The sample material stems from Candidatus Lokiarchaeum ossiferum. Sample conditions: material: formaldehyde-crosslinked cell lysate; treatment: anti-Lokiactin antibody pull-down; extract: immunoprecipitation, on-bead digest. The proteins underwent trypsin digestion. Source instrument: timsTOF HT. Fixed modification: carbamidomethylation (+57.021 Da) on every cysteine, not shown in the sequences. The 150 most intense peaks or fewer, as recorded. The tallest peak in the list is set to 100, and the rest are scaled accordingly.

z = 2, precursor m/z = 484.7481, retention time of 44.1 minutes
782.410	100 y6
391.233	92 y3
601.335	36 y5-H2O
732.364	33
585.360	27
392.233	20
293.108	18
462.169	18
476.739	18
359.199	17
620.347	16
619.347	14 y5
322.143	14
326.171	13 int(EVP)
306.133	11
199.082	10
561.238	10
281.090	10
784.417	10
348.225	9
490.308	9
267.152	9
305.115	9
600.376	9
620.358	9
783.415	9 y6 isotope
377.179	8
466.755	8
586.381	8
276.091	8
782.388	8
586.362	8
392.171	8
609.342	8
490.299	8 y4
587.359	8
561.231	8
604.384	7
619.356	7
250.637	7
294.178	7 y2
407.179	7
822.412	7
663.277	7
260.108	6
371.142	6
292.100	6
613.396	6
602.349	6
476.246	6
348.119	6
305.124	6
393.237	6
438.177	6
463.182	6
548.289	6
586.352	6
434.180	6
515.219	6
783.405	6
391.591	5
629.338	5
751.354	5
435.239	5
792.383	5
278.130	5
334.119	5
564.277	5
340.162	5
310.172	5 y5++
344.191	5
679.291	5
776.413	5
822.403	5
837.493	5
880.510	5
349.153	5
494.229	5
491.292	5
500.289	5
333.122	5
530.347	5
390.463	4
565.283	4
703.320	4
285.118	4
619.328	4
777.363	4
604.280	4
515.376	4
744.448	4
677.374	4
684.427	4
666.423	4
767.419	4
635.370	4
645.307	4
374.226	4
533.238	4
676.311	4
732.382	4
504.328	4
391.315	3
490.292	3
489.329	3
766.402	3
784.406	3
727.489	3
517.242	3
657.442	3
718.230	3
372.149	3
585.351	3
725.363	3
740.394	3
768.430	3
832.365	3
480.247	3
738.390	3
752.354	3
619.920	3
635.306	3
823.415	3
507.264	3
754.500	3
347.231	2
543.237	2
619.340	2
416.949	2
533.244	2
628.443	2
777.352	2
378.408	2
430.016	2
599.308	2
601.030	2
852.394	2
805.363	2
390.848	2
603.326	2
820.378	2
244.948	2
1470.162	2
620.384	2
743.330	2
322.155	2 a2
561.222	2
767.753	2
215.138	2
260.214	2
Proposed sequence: WYEVPFK 95%
Precursor error: +1.3 ppm | Intensity explained: 26% | Backbone bonds with an ion: 5 of 6 | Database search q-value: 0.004 | Protein: MPN domain-containing protein (NEF87_002993, A0ABY6HT66) | Protein positions: 240-246 | Measured neutral mass: 967.482 Da